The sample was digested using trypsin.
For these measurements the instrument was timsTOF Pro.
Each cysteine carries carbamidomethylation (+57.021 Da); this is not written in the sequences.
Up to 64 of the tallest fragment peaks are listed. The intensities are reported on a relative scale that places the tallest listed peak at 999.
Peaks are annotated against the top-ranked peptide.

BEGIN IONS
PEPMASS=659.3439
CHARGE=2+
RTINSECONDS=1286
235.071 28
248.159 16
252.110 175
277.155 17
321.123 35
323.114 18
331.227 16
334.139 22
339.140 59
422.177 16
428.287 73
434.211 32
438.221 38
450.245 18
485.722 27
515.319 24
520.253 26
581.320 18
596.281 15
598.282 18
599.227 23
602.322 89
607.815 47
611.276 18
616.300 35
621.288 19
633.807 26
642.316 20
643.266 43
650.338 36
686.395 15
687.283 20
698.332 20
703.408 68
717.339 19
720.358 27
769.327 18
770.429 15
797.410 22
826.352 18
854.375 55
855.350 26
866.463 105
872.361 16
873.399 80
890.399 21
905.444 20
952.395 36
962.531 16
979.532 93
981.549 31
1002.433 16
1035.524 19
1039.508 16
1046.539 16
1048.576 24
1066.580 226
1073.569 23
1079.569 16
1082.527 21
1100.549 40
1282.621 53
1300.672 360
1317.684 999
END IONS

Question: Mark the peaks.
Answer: 252.11: b2, 339.14: b3, 428.29: y4, 434.21: b4-H2O, 485.72: b9-NH3 2+, 515.32: y5, 602.32: y11 2+, 650.34: p-H2O 2+, 698.33: b6-H2O, 703.41: y7, 866.46: y8, 890.40: b8, 962.53: y9-NH3, 1048.58: y10-H2O, 1066.58: y10, 1082.53: b10-H2O, 1100.55: b10, 1317.68: p

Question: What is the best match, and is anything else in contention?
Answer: NHSLYTSSPLAK
How sure: 99%
Could also be: nothing close

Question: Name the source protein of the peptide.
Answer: Glutamate synthase [NADPH] large chain (SAMN05444388_106100, A0A1M5PZL2), residues 1468 to 1479 (shared; other genes: 1).